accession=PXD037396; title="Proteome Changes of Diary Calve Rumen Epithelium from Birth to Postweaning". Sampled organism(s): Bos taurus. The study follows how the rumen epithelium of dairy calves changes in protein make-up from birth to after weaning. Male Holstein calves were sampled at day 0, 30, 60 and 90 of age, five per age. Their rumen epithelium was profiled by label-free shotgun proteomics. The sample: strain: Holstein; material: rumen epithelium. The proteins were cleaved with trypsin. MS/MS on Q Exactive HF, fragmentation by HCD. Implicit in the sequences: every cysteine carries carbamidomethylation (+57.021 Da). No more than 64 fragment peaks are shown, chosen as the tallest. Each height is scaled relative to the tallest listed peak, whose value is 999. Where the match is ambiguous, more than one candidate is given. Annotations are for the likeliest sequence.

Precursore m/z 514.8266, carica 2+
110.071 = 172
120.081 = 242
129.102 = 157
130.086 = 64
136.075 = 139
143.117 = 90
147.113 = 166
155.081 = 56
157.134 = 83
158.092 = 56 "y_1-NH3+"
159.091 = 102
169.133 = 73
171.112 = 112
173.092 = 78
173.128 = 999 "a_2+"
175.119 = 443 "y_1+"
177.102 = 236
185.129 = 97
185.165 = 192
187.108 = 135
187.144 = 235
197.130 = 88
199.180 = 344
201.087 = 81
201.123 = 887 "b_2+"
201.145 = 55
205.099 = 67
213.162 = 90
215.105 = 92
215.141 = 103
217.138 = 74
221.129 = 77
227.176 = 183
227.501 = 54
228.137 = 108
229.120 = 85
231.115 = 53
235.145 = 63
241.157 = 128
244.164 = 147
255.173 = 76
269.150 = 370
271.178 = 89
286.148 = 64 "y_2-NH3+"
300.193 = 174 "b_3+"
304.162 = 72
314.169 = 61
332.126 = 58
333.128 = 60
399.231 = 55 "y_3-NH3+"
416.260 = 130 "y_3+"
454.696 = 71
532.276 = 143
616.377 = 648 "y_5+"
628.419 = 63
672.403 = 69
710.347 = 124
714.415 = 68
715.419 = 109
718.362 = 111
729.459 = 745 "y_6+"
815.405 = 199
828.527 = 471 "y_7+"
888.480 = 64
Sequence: SLVLTVLQR (0.95)
Modified residues: none | Backbone bonds with an ion: 5 of 8 | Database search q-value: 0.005 | Source protein: Importin 4 (IPO4, A0A3Q1N3C7) | Location: 82-90 | Order not shown by the fragments: S1-L2, T5-V6, L7-Q8